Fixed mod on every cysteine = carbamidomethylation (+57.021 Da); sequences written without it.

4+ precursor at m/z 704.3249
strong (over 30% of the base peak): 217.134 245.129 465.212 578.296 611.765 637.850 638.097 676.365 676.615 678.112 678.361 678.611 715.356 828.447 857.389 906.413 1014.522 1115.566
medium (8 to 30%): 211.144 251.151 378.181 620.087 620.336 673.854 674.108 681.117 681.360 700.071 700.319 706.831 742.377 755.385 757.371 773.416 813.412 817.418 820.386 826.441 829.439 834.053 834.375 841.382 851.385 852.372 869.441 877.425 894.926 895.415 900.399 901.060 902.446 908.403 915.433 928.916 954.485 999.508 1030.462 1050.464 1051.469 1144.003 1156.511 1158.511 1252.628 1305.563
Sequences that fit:
1. PFAGRPMIECNECHTWIHLSCAK | 99%
PTMs: only the fixed ones
Elemental formula: C121H184N36O34S4
Theoretical neutral mass: 2813.2659 Da
Mass error: +1.6 ppm
Share of listed intensity explained: 41%
From protein: PHD finger protein 13 (PHF13, Q86YI8)
Species: Homo sapiens
Neutral mass: 2813.270 Da
Marked peaks: a2 at 217.13, b2 at 245.13, int IH at 251.15, y3 at 378.18, y4 at 465.21, y5 at 578.30, precursor-NH3++++ at 700.07, precursor-NH3++++ isotope at 700.32, y11++ at 706.83, y6 at 715.36, y7 at 828.45, y21+++ at 857.39, y22+++ at 906.41, b9 at 999.51, y8 at 1014.52, b17++ at 1050.46, y9 at 1115.57, y10 at 1252.63

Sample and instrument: The biological source of the sample is Homo sapiens. Conditions of this sample: strain: U2OS; treatment: hydroxyurea; time: 24 h; extract: His10-SUMO-2 conjugate purification (denaturing). Cleavage enzyme: trypsin. Acquired with HCD fragmentation.